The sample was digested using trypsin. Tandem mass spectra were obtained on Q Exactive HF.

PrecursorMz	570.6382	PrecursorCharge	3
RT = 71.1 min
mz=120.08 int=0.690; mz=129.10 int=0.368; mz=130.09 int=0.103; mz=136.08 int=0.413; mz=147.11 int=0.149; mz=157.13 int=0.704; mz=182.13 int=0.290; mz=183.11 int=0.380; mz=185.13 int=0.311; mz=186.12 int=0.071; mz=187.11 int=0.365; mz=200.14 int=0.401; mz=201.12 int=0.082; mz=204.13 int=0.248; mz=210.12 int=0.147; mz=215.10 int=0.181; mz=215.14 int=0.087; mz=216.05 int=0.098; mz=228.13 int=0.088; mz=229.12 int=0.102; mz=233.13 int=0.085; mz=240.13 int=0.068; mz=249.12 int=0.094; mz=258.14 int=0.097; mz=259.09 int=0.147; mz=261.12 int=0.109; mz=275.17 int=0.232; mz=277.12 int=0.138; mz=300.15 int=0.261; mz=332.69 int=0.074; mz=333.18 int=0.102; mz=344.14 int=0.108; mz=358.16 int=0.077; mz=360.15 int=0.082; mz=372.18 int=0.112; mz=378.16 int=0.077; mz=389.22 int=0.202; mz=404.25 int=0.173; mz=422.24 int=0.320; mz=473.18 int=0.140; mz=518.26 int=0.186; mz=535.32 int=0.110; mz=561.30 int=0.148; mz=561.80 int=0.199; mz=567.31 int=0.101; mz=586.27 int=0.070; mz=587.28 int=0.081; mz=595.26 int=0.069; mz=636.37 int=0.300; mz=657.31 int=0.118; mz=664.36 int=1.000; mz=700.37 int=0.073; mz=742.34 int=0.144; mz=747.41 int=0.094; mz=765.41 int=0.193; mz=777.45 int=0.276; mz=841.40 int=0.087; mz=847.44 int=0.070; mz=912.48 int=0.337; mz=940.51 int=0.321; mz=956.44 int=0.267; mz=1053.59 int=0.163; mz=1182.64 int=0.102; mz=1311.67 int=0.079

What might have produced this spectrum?
LADVEELYLPYKEK - 0.99

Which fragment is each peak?
129.10 is y1-H2O | 130.09 is y1-NH3 | 136.08 is Y immonium | 147.11 is y1 | 157.13 is a2 | 185.13 is b2 | 258.14 is y2-H2O | 300.15 is b3 | 332.69 is y5 2+ | 344.14 is internal-DVE | 358.16 is internal-VEE | 372.18 is internal-EEL | 389.22 is internal-PYK | 404.25 is y3 | 518.26 is internal-PYKE | 567.31 is y4 | 657.31 is b6 | 664.36 is y5 | 777.45 is y6 | 940.51 is y7 | 1053.59 is y8 | 1182.64 is y9 | 1311.67 is y10

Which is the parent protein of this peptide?
RNA-binding transcriptional accessory protein (IGS65_004305, A0AAX1K4J3), residues 94 to 107.

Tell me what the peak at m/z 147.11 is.
What appears at m/z 147.11 is y1, namely the last residue (K), charge 1+.